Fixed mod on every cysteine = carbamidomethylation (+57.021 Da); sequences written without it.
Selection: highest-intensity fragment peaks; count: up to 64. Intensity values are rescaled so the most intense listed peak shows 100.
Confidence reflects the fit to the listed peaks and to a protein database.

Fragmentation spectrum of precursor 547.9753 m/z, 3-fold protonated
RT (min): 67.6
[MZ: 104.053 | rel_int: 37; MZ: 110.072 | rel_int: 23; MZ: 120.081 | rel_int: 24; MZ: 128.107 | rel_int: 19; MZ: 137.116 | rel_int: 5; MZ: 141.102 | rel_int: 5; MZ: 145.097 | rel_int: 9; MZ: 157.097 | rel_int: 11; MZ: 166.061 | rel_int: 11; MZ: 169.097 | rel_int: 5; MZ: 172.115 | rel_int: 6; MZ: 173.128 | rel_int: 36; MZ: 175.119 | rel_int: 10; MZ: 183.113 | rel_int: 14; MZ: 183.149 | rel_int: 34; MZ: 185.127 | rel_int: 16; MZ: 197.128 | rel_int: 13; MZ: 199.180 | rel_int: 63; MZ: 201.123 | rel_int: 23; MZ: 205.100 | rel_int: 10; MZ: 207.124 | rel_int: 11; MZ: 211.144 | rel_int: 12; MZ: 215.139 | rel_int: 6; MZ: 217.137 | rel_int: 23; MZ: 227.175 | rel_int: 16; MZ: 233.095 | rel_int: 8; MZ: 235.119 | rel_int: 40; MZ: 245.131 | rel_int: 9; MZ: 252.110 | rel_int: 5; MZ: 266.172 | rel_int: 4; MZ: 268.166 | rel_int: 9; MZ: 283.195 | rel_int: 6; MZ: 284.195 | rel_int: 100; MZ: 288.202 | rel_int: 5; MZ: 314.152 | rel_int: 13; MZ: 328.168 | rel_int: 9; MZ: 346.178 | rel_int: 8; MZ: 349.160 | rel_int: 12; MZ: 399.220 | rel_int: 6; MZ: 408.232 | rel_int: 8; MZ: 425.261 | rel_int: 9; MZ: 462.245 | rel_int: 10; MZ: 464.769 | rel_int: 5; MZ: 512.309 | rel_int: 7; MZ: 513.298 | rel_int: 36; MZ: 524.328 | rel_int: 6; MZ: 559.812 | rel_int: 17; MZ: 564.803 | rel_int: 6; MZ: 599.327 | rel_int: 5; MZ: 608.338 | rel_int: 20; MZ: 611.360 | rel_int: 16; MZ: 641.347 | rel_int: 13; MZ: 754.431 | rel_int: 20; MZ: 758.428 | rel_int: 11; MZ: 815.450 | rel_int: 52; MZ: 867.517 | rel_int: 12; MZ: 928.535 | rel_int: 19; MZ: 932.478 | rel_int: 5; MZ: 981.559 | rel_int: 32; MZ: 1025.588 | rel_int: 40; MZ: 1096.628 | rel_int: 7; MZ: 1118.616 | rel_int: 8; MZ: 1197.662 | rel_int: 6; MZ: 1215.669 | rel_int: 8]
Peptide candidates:
  VTMLTAPLGFSVHLR	0.99
PTMs: none
Error: -1.9 ppm
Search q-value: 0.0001
Protein: 5' exonuclease Apollo (DCLRE1B, Q9H816)
Residues: 422-436
Protein's organism: Homo sapiens
Measured neutral mass: 1640.904 Da
Identified fragments:
- 175.119: y1
- 288.202: y2
- 425.261: y3
- 524.328: y4
- 611.360: y5
- 758.428: y6
- 815.450: y7
- 408.232: y7²⁺
- 928.535: y8
- 464.769: y8²⁺
- 1025.588: y9
- 513.298: y9²⁺
- 1096.628: y10
- 1197.662: y11
- 201.123: b2
- 399.220: y7-H2O²⁺
- 183.113: b2-H2O
- 314.152: b3-H2O
- 599.327: b6-H2O
- 173.128: a2
- 268.166: int. PLG
- 328.168: int. TML-H2O
- 346.178: int. TML
- 104.053: imm(M)
- 110.072: imm(H)
- 120.081: imm(F)

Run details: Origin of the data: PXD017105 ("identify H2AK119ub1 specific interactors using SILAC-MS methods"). Sample species: Homo sapiens. Sample details: strain: HEK293T; material: nuclear extract pull-down; extract: mononucleosome pull-down, in-gel digest; bait: H2AK119ub1 mononucleosome and unmodified H2A mononucleosome mixed. The enzyme used for digestion was trypsin. Spectra were recorded on Q Exactive using HCD fragmentation.